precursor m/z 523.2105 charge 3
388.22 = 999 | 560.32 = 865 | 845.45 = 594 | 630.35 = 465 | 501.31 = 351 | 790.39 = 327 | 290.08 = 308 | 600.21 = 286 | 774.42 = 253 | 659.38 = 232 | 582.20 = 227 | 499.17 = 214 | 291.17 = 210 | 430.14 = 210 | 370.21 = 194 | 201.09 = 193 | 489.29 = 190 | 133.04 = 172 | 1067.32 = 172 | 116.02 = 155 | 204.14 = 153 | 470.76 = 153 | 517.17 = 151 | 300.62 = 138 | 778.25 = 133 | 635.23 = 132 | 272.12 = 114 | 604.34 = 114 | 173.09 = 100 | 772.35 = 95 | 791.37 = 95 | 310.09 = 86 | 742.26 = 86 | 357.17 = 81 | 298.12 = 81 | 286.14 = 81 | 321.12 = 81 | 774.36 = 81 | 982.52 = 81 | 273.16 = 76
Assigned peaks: a1 (133.04) | y2 (204.14) | y3-H2O (273.16) | int C(cam)E (290.08) | y3 (291.17) | y4-H2O (370.21) | y4 (388.22) | b4 (430.14) | b5-H2O (499.17) | y5 (501.31) | b5 (517.17) | b6-H2O (600.21) | y6 (630.35) | y7-H2O (772.35) | b7 (778.25) | y7 (790.39) | b9 (1067.32)
Possible peptides: {"C(cam)PDGSTC(cam)C(cam)ELPSGK": "99%"}
Modifications: carbamidomethylation on C1, carbamidomethylation on C7 and carbamidomethylation on C8
Formula: C60H98N18O25S3
Bond coverage: 8 of 13
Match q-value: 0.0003
Protein match: Progranulin (GRN, P28799)
Location: 215-228
Taxon: Homo sapiens
Neutral mass: 1566.610 Da
Stretches of unproven order: C1-G4, T6-C7, G13-K14

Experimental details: Material from Homo sapiens was analysed. Experimental condition: strain: TIG-120; material: dermal fibroblast cells. The sample was digested using trypsin. Spectra were acquired on TripleTOF 5600.